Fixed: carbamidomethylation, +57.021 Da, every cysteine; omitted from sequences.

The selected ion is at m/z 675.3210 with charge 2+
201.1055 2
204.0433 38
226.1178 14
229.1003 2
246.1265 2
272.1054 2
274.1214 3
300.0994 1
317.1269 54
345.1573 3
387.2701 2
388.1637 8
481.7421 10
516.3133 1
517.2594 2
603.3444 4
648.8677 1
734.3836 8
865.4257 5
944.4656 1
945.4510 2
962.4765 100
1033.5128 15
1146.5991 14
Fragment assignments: {"387.2701": "y3 +VIR", "516.3133": "y4 +E", "603.3444": "y5 +S", "734.3836": "y6 +M", "865.4257": "y7 +M", "962.4765": "y8 +P", "481.7421": "y8++", "1033.5128": "y9 +A", "517.2594": "y9++", "1146.5991": "y10 +L", "204.0433": "b1 +(carb)-C", "317.1269": "b2 +L", "388.1637": "b3 +A", "944.4656": "y8-H2O", "945.4510": "y8-NH3", "201.1055": "int(PM-CO)", "229.1003": "int(PM)"}
Putative peptide: (carb)-CLAPMMSEVIR
Match probability: 99%
Mass error: -2.0 ppm
Share of listed intensity explained: 91%
Bond coverage: 8 of 10
Protein: Trifunctional enzyme subunit alpha, mitochondrial (HADHA, P40939)
Measured neutral mass: 1348.627 Da
Residues the ladder does not order: V9-R11

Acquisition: Sampled organism(s): Homo sapiens. The peptides result from digestion with trypsin. The data were collected using HCD fragmentation.